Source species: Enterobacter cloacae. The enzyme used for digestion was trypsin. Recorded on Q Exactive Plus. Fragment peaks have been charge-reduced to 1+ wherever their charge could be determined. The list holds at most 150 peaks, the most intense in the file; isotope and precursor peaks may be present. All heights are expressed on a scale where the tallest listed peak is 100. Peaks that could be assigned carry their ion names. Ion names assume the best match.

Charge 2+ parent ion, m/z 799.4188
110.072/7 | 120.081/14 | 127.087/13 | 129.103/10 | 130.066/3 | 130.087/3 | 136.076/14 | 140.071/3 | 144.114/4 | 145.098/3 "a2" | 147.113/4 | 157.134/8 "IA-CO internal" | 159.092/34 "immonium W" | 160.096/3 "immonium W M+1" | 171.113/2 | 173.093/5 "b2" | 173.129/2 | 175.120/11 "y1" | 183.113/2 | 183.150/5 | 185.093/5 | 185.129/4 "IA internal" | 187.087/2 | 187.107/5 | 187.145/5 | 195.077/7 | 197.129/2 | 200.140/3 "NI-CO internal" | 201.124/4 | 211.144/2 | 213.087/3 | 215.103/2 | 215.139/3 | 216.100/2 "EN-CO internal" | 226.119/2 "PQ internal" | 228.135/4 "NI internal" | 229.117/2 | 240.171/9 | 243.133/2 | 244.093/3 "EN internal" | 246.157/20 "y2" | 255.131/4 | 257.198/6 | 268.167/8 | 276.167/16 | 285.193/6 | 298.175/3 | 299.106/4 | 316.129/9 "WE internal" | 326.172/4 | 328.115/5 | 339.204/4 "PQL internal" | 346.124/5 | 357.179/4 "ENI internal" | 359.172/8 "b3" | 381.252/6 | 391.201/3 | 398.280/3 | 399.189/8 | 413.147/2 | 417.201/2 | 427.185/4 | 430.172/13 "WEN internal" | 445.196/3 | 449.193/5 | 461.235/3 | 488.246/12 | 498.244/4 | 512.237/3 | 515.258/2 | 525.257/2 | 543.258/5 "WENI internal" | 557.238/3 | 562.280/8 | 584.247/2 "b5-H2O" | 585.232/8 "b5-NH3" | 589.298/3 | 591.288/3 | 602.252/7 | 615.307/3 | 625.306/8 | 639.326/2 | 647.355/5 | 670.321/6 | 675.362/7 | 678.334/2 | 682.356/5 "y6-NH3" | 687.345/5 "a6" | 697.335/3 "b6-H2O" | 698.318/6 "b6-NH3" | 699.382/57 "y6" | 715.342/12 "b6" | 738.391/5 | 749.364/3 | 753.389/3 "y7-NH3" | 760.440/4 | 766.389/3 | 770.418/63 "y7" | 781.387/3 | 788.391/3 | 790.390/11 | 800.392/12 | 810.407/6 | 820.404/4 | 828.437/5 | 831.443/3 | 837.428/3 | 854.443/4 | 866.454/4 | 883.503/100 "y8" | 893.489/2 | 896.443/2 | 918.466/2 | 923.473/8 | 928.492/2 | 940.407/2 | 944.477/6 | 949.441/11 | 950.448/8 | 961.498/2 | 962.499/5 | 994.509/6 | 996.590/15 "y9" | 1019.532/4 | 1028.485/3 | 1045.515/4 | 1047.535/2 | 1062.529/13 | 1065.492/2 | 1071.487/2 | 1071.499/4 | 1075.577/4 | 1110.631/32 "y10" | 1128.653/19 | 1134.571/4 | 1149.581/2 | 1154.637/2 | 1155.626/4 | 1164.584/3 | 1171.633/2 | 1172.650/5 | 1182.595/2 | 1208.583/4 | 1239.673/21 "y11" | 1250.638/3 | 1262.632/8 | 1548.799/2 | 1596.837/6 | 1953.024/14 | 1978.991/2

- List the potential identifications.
  TAWENIIAPQLDAR
Confidence in the match: near certain, 99%

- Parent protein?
  Molybdenum cofactor biosynthesis protein B (moaB, A0A330G742), residues 145 to 158.

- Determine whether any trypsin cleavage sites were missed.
  Missed sites: 0.